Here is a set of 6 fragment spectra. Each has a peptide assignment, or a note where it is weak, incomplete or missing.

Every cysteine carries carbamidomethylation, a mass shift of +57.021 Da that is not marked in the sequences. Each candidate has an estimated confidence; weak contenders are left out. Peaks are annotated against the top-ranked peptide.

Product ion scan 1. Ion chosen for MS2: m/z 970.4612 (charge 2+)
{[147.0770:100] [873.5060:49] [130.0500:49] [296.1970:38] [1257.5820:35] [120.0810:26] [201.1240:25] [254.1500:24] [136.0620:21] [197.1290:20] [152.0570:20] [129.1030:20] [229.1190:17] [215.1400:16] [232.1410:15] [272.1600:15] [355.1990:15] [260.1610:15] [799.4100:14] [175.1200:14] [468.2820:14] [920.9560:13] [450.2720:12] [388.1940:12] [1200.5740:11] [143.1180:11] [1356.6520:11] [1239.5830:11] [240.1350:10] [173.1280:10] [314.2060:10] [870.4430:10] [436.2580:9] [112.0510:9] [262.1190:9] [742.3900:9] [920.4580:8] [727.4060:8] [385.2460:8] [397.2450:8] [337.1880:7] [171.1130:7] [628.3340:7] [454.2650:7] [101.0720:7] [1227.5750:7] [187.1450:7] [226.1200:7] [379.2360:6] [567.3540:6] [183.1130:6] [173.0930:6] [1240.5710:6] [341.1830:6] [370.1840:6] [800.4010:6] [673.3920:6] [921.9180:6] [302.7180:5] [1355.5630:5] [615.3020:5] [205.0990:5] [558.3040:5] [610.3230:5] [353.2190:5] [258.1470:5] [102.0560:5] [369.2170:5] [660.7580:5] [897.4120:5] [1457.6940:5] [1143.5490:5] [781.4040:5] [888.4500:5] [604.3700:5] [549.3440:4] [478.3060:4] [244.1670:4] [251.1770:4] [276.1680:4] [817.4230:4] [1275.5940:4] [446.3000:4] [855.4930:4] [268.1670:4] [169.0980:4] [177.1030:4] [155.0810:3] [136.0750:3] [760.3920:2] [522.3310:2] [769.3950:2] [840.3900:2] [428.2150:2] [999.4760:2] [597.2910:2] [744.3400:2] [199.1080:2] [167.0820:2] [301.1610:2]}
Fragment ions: 175.1200 (y1), 232.1410 (y2), 1355.5630 (y15), 215.1400 (b2), 314.2060 (b3), 385.2460 (b4), 301.1610 (y3-H3PO4), 388.1940 (y4-H3PO4), 558.3040 (y6-H3PO4), 742.3900 (y8-H3PO4), 799.4100 (y9-H3PO4), 870.4430 (y10-H3PO4), 1143.5490 (y13-H3PO4), 1200.5740 (y14-H3PO4), 1257.5820 (y15-H3PO4), 1356.6520 (y16-H3PO4), 1457.6940 (y17-H3PO4), 197.1290 (b2-H2O), 296.1970 (b3-H2O), 468.2820 (b5-H2O), 567.3540 (b6-H2O), 187.1450 (a2), 226.1200 (internal-AGP), 240.1350 (internal-TVG-H2O), 254.1500 (internal-TVA-H2O), 258.1470 (internal-TVG), 272.1600 (internal-TVA), 355.1990 (internal-PSGL), 102.0560 (E immonium)
Putative IDs:
#1 LTVATVGGGSEAGPSGLSS[Phospho]GR - fair
#2 LTVATVGGGSEAGPSGLS[Phospho]SGR - speculative
#3 LTVATVGGGS[Phospho]EAGPSGLSSGR - speculative
Positional isomers that this scan does not fully resolve.
Taxon: Neurospora crassa

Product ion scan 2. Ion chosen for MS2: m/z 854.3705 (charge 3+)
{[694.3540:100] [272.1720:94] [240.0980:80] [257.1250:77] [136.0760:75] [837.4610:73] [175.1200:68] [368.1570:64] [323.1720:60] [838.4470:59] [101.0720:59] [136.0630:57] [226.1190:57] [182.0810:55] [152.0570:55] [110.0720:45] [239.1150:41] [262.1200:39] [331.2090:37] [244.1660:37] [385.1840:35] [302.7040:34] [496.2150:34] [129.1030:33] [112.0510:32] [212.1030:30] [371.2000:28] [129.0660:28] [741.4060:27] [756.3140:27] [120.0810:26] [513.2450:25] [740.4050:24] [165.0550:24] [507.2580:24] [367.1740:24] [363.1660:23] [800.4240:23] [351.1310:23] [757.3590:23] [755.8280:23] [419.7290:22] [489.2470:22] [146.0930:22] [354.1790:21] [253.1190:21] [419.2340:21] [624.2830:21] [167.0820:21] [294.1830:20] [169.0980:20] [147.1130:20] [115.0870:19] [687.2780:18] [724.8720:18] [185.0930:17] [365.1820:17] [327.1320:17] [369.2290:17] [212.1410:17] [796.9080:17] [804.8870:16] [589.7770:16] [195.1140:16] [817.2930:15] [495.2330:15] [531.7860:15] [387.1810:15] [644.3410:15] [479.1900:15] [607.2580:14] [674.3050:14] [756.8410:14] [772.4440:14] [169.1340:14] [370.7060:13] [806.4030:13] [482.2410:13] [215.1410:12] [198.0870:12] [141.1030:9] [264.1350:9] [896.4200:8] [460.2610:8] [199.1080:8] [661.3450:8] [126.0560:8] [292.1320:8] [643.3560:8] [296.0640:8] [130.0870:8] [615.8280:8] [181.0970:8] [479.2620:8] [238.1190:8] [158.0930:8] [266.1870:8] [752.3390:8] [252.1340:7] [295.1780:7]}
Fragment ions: 175.1200 (y1), 257.1250 (b2), 385.1840 (b3), 513.2450 (b4), 158.0930 (y1-NH3), 239.1150 (b2-H2O), 240.0980 (b2-NH3), 367.1740 (b3-H2O), 368.1570 (b3-NH3), 495.2330 (b4-H2O), 496.2150 (b4-NH3), 624.2830 (b5-NH3), 752.3390 (b6-NH3), 101.0720 (a1), 252.1340 (internal-GPP), 323.1720 (internal-GPPA)
Putative IDs:
#1 QQQQQQQT[Phospho]GDDDDANGPPAKRR - tentative

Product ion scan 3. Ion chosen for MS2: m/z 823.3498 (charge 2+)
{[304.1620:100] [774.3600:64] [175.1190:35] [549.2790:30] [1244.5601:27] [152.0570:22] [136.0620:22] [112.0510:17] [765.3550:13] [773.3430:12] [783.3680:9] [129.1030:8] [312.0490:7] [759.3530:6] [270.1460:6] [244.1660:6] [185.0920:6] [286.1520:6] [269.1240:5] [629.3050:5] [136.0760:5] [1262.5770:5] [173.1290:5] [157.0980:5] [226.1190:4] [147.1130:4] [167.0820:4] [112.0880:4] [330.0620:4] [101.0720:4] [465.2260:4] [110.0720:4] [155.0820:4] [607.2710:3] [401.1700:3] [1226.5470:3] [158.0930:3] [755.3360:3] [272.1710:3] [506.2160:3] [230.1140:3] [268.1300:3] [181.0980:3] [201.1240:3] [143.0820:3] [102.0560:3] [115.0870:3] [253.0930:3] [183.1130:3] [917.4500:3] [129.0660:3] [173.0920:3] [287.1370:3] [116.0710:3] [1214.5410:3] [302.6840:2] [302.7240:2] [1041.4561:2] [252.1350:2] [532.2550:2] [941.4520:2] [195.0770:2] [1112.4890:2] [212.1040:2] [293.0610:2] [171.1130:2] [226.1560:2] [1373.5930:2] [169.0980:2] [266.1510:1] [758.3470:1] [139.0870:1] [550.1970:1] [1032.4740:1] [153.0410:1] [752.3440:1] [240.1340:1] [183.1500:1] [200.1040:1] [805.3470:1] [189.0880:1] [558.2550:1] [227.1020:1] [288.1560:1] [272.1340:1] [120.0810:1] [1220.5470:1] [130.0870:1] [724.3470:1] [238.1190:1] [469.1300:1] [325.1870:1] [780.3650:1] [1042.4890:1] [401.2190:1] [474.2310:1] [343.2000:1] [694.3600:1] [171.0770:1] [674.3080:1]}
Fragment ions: 175.1190 (y1), 304.1620 (y2), 506.2160 (y4), 607.2710 (y5), 201.1240 (b2), 288.1560 (b3), 158.0930 (y1-NH3), 286.1520 (y2-H2O), 287.1370 (y2-NH3), 773.3430 (y7-H3PO4), 465.2260 (y8-H3PO4 2+), 674.3080 (y12-H3PO4 2+), 183.1130 (b2-H2O), 270.1460 (b3-H2O), 758.3470 (b7-NH3), 941.4520 (b9-H3PO4), 1244.5601 (b12-H3PO4), 1373.5930 (b13-H3PO4), 173.1290 (a2), 774.3600 (p-H3PO4 2+), 171.0770 (internal-TS-H2O), 189.0880 (internal-TS), 102.0560 (E immonium), 112.0880 (R-NH3 immonium)
Putative IDs:
#1 LSSMAERPS[Phospho]TSDER - good
Calculated monoisotopic mass: 1644.6815 Da | Matched intensity: 50% | Cleavages seen: 6 of 13 | Taxon: Neurospora crassa

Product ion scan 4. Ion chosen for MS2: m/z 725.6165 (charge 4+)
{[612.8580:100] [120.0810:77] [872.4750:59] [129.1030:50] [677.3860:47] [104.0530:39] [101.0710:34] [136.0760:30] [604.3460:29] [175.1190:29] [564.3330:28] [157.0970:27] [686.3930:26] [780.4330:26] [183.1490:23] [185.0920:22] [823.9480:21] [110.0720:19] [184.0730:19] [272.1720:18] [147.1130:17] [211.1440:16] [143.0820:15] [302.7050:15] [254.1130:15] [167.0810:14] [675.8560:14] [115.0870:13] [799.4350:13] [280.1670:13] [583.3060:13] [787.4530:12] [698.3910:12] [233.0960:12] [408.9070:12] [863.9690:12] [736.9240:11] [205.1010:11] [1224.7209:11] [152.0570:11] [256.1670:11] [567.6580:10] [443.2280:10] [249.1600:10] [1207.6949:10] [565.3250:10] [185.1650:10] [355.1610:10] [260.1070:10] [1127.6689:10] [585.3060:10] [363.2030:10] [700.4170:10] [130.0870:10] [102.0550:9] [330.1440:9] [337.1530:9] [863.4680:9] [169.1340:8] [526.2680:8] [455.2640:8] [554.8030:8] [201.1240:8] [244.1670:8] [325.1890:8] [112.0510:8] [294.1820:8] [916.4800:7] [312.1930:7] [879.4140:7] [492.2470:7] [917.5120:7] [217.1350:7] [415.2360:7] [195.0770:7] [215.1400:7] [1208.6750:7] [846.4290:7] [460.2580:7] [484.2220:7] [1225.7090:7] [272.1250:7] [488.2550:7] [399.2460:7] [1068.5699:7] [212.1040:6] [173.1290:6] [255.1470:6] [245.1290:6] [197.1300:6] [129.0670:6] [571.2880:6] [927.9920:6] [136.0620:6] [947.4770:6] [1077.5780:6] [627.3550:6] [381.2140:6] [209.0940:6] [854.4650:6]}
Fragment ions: 175.1190 (y1), 272.1720 (y2), 917.5120 (y8), 1127.6689 (y10), 564.3330 (y10 2+), 1224.7209 (y11), 612.8580 (y11 2+), 408.9070 (y11 3+), 686.3930 (y12 2+), 736.9240 (y13 2+), 780.4330 (y14 2+), 823.9480 (y15 2+), 872.4750 (y16 2+), 143.0820 (b2), 256.1670 (b3), 255.1470 (y2-NH3), 1207.6949 (y11-NH3), 604.3460 (y11-NH3 2+), 677.3860 (y12-H2O 2+), 863.4680 (y16-H2O 2+), 863.9690 (y16-NH3 2+), 927.9920 (y17-NH3 2+), 488.2550 (b5-H3PO4), 585.3060 (b6-H3PO4), 698.3910 (b7-H3PO4), 799.4350 (b8-H3PO4), 879.4140 (b8-H2O), 115.0870 (a2), 157.0970 (internal-PS-CO), 167.0810 (internal-PS-H2O), 173.1290 (internal-IS-CO), 183.1490 (internal-PI-CO), 185.0920 (internal-PS), 197.1300 (internal-IT-H2O), 201.1240 (internal-IS), 205.1010 (internal-TM-CO), 211.1440 (internal-PI), 215.1400 (internal-IT), 217.1350 (internal-FP-CO), 233.0960 (internal-TM), 245.1290 (internal-FP), 254.1130 (internal-PSS-H2O), 260.1070 (internal-MQ), 272.1250 (internal-PSS), 294.1820 (internal-PIT-H2O), 312.1930 (internal-PIT), 443.2280 (internal-TFPP), 455.2640 (internal-FPPI), 101.0710 (Q immonium), 104.0530 (M immonium), 120.0810 (F immonium), 136.0760 (Y immonium)
Putative IDs:
#1 AALYS[Phospho]PITMQPSSTFPPISTITSRPR - good
Calculated monoisotopic mass: 2898.4351 Da | Matched intensity: 67% | Cleavages seen: 12 of 25 | Taxon: Neurospora crassa

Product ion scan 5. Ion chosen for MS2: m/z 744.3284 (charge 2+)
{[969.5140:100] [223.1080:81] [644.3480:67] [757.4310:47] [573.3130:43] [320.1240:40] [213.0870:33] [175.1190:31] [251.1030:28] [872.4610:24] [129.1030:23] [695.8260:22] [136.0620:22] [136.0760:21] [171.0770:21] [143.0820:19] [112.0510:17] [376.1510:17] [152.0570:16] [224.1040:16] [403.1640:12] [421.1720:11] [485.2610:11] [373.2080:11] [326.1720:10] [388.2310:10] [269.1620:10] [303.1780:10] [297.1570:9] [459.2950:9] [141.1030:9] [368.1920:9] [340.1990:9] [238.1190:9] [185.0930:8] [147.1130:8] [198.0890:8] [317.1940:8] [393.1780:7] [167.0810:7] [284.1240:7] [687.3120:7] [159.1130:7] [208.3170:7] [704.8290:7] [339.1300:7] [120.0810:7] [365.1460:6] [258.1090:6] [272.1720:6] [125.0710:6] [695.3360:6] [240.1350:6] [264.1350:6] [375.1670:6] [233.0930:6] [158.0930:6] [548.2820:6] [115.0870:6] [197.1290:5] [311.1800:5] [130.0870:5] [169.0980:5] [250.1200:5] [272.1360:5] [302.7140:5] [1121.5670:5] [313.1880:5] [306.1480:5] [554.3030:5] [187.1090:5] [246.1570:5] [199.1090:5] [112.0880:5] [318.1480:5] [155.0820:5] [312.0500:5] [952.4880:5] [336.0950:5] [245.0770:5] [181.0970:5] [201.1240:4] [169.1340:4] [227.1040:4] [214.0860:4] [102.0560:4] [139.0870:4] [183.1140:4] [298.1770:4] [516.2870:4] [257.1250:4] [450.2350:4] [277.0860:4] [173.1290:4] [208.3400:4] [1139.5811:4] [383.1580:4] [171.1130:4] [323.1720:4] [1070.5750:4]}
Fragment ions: 175.1190 (y1), 246.1570 (y2), 317.1940 (y3), 388.2310 (y4), 516.2870 (y5), 573.3130 (y6), 644.3480 (y7), 757.4310 (y8), 872.4610 (y9), 969.5140 (y10), 485.2610 (y10 2+), 251.1030 (b2), 158.0930 (y1-NH3), 952.4880 (y10-NH3), 1139.5811 (y12-H3PO4), 233.0930 (b2-H2O), 320.1240 (b3-H3PO4), 421.1720 (b4-H3PO4), 223.1080 (a2), 115.0870 (internal-AA-CO), 143.0820 (internal-AA), 171.1130 (internal-TP-CO), 181.0970 (internal-TP-H2O), 185.0930 (internal-PD-CO), 199.1090 (internal-TP), 213.0870 (internal-PD), 257.1250 (internal-AGQ), 326.1720 (internal-PDI), 112.0880 (R-NH3 immonium), 136.0760 (Y immonium)
Putative IDs:
#1 SYS[Phospho]TPDIAGQAAAR - fair
#2 SYST[Phospho]PDIAGQAAAR - speculative
Positional isomers that this scan does not fully resolve.
Taxon: Neurospora crassa

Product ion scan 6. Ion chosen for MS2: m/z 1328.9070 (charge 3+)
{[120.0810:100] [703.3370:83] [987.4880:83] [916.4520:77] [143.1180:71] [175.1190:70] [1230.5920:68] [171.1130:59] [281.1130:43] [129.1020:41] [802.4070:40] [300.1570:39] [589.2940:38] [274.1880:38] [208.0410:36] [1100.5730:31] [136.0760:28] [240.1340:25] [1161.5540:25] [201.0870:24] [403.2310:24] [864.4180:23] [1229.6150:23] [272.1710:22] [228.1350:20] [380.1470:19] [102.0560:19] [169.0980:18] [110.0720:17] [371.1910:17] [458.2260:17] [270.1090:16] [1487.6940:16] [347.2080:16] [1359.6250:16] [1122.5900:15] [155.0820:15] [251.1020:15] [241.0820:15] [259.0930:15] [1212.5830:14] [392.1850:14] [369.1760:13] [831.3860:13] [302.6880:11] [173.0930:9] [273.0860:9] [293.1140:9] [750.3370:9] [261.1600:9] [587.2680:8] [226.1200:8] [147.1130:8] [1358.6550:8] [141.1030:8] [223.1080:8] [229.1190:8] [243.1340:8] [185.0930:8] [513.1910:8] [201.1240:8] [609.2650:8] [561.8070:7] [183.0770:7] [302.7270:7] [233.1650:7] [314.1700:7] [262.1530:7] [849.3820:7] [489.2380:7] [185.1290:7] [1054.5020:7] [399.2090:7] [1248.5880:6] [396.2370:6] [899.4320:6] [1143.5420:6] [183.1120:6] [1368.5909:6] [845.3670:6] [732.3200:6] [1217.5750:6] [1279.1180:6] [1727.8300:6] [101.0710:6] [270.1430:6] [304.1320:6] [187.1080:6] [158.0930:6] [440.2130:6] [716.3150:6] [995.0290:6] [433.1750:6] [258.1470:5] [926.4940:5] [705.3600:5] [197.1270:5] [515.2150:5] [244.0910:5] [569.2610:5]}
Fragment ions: 175.1190 (y1), 274.1880 (y2), 403.2310 (y3), 589.2940 (y5), 703.3370 (y6), 802.4070 (y7), 916.4520 (y8), 987.4880 (y9), 1100.5730 (y10), 1229.6150 (y11), 1358.6550 (y12), 1487.6940 (y13), 171.1130 (b2), 300.1570 (b3), 371.1910 (b4), 458.2260 (b5), 750.3370 (b7), 158.0930 (y1-NH3), 899.4320 (y8-NH3), 1212.5830 (y11-NH3), 440.2130 (b5-H2O), 732.3200 (b7-H2O), 831.3860 (b8-H2O), 143.1180 (a2), 155.0820 (internal-AT-H2O), 173.0930 (internal-AT), 183.0770 (internal-EA-H2O), 185.1290 (internal-LA), 201.0870 (internal-EA), 201.1240 (internal-EV-CO), 223.1080 (internal-SY-CO), 229.1190 (internal-EV), 241.0820 (internal-EE-H2O), 243.1340 (internal-LE), 251.1020 (internal-SY), 259.0930 (internal-EE), 270.1090 (internal-GDP), 293.1140 (internal-YE), 314.1700 (internal-LEA), 380.1470 (internal-SYE), 392.1850 (internal-YEV), 102.0560 (E immonium), 110.0720 (H immonium), 136.0760 (Y immonium)
Putative IDs:
#1 GLEASYEVLGDPS[Phospho]HSEATSGSEDVEEELANVNGEEVR - speculative
#2 GLEASYEVLGDPSHS[Phospho]EATSGSEDVEEELANVNGEEVR - speculative
#3 GLEASYEVLGDPSHSEATS[Phospho]GSEDVEEELANVNGEEVR - speculative
#4 GLEASYEVLGDPSHSEATSGS[Phospho]EDVEEELANVNGEEVR - speculative
Positional isomers that this scan does not fully resolve.
Taxon: Neurospora crassa

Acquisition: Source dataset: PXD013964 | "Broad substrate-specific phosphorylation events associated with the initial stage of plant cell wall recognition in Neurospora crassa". Sample origin: Neurospora crassa. The protein sample was treated with trypsin for digestion. Which instrument? Q Exactive.